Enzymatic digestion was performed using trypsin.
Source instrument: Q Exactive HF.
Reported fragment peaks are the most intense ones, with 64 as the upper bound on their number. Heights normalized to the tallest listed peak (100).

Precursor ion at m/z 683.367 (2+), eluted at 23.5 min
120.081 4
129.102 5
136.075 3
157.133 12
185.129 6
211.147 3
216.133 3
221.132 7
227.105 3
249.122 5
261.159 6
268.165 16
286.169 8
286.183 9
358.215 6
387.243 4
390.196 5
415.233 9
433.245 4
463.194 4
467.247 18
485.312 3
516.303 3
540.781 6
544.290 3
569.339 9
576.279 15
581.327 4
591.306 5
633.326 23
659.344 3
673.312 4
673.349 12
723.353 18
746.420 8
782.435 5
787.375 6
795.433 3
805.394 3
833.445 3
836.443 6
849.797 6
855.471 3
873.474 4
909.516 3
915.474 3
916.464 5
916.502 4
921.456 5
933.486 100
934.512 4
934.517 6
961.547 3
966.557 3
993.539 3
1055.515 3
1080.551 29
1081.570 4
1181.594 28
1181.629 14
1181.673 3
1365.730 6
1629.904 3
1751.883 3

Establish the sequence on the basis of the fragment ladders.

In neutral form, the 2+ precursor at m/z 683.367 has a mass of 1364.719 Da.

y-ion series, C-terminus onward, starting at 19.018 (water plus a proton):
y2 261.159: +242.141 = a gap that may be E + L/I, or K + N (this step gives no order)
y3 390.196: +129.037 = E
y4 576.279: +186.083 = W
y5 723.353: +147.074 = F
y6 836.443: +113.090 = L/I
y7 933.486: +97.043 = P
y8 1080.551: +147.065 = F
y9 1181.594: +101.043 = T
Between the last y ion and the whole peptide (MH+): 184.13 = a gap that may be A + L/I (this step gives no order)

Start at 1.007 (a proton) and follow the b series from the N-terminus:
b2 185.129: +184.122 = a gap that may be A + L/I (this step gives no order)
b4 433.245: +248.116 = a gap that may be F + T (this step gives no order)

The steps fix <184.122>TFPLFWE<242.141>, where a mass stands for residues that they leave open. Any L could be I.

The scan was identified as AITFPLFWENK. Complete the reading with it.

AI accounts for the 184.122 gap (calc. 184.121).
NK accounts for the 242.141 gap (calc. 242.138).
Peptide mass: 1364.713 Da (calculated).

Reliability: near certain
Marked peaks:
  120.081 immonium F
  129.102 y1-H2O
  157.133 a2
  185.129 b2
  211.147 int. PL
  249.122 int. TF
  261.159 y2
  268.165 b3-H2O
  358.215 int. FPL
  390.196 y3
  415.233 b4-H2O
  433.245 b4
  467.247 y7++
  540.781 y8++
  544.290 int. PLFW
  576.279 y4
  591.306 y9++
  723.353 y5
  787.375 int. PLFWEN
  836.443 y6
  915.474 y7-H2O
  916.464 y7-NH3
  933.486 y7
  1080.551 y8
  1181.594 y9
  1365.730 prec